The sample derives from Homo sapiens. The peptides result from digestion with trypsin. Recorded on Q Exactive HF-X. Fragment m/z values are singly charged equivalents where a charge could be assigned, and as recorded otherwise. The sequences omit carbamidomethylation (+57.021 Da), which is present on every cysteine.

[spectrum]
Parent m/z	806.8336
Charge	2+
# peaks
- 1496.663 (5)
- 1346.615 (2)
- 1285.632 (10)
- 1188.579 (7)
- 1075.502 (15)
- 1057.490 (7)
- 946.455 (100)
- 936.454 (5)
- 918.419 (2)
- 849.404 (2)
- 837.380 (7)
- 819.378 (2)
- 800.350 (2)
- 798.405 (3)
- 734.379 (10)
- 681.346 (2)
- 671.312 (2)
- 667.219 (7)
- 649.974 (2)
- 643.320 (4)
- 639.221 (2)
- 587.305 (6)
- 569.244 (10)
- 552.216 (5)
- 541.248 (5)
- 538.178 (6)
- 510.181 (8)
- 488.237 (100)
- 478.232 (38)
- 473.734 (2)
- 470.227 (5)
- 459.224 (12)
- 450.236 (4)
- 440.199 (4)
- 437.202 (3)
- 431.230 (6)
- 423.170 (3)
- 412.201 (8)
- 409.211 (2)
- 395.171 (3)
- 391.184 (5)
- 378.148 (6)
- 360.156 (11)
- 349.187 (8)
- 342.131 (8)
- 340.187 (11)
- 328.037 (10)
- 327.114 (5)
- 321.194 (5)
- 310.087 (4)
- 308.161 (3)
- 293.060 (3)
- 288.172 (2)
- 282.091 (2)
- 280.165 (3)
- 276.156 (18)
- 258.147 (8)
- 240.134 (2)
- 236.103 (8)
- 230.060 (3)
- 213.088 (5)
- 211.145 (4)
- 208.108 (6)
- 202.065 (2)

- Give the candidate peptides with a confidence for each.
  CS[Phospho]PLEPDFVPDEK (near certain)

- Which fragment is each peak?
    211.145 int PL
  213.088 int PD
  230.060 b2-98
  258.147 y2-18
  276.156 y2
  327.114 b3-98
  328.037 b2
  340.187 int PLE
  342.131 int EPD
  360.156 int PDF
  391.184 y3
  440.199 b4-98
  459.224 int PDFV
  470.227 y4-18
  473.734 y8^2
  488.237 y4
  510.181 a4
  538.178 b4
  569.244 b5-98
  587.305 y5
  639.221 a5
  643.320 y11^2
  667.219 b5
  734.379 y6
  849.404 y7
  946.455 y8
  1057.490 y9-18
  1075.502 y9
  1188.579 y10
  1285.632 y11

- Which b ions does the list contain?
  b2, b4 and b5.

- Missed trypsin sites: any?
  The peptide contains none.